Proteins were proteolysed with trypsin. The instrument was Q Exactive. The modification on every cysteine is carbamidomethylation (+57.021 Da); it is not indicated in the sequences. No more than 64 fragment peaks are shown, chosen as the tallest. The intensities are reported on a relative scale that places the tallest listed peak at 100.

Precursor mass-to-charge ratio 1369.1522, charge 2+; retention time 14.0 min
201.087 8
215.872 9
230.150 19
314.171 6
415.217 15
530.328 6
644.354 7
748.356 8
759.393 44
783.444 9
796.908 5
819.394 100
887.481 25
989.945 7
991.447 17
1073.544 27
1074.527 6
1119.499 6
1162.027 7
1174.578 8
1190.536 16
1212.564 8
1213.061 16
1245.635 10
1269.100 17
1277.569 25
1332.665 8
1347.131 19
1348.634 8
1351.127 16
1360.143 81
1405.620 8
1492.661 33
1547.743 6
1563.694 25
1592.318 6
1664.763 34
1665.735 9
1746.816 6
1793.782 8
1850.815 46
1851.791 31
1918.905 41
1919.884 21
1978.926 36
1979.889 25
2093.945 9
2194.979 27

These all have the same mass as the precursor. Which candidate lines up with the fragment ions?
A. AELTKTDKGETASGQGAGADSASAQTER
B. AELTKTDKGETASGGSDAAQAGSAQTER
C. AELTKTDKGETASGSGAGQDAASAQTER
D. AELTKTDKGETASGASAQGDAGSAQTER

AELTKTDKGETASGASAQGDAGSAQTER, candidate D. Matched fragment ions of the b and y series: 24 for A, 27 for B, 24 for C and 33 for D.

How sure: very strong
Fragment annotation: 819.394 [y8], 1360.143 [p-H2O²⁺], 1850.815 [y20], 759.393 [b7], 1918.905 [b20], 1978.926 [y21], 1664.763 [y18], 1492.661 [y16], 1073.544 [b10], 2194.979 [y23], 1277.569 [y13], 887.481 [b8], 1563.694 [y17], 230.150 [int. TK], 991.447 [y10], 1269.100 [y26²⁺], 1190.536 [y12], 1213.061 [y25²⁺ M+1], 415.217 [b4], 1245.635 [b12], 2093.945 [y22], 1405.620 [y15], 201.087 [b2], 1332.665 [b13], 1793.782 [y19], 1348.634 [y14], 1174.578 [b11], 748.356 [y7], 1212.564 [y25²⁺], 1162.027 [y24²⁺], 644.354 [b6], 989.945 [y21²⁺], 1119.499 [y11], 1547.743 [b16], 1746.816 [b18], 314.171 [b3]